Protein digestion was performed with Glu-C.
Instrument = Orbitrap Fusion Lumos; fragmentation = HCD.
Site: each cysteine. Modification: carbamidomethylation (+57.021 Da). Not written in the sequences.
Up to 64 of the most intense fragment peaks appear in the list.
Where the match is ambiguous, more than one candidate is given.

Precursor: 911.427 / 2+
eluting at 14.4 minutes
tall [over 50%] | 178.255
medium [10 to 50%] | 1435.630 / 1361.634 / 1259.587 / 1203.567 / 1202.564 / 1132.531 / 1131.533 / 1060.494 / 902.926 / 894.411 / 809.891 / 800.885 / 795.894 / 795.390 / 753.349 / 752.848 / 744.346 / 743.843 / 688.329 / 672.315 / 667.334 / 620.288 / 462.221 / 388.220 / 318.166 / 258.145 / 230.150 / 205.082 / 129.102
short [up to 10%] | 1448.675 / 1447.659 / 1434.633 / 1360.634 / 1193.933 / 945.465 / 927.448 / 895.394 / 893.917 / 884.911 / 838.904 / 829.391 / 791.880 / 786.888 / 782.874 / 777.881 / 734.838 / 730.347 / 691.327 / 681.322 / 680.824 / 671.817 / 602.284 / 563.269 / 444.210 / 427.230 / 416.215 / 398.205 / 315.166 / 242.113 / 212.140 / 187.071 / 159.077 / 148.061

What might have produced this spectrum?
GTTKGNEKEDAAGTSGLGE, probability 99%

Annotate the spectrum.
148.061 -> y1, 159.077 -> b2, 187.071 -> y2-H2O, 205.082 -> y2, 212.140 -> int TK-H2O, 230.150 -> int TK, 242.113 -> b3-H2O, 258.145 -> int EK, 315.166 -> int SGLG, 318.166 -> y3, 388.220 -> b4, 427.230 -> b5-H2O, 444.210 -> y5-H2O, 462.221 -> y5, 563.269 -> y6, 602.284 -> y7-H2O, 620.288 -> y7, 671.817 -> b14-H2O^2+, 672.315 -> b14-NH3^2+, 680.824 -> b14^2+, 681.322 -> b14^2+ isotope, 688.329 -> b7, 691.327 -> y8, 743.843 -> b16-H2O^2+, 744.346 -> y9-H2O, 752.848 -> b16^2+, 753.349 -> b16^2+ isotope, 800.885 -> b17-NH3^2+, 829.391 -> b18-NH3^2+, 927.448 -> b9-H2O, 945.465 -> b9, 1060.494 -> b10, 1131.533 -> b11, 1132.531 -> b11 isotope, 1202.564 -> b12, 1203.567 -> b12 isotope, 1259.587 -> b13, 1360.634 -> b14, 1434.633 -> y15, 1447.659 -> b15, 1448.675 -> b15 isotope

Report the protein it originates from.
G patch domain-containing protein 4 (GPATCH4, Q5T3I0), residues 258 to 276.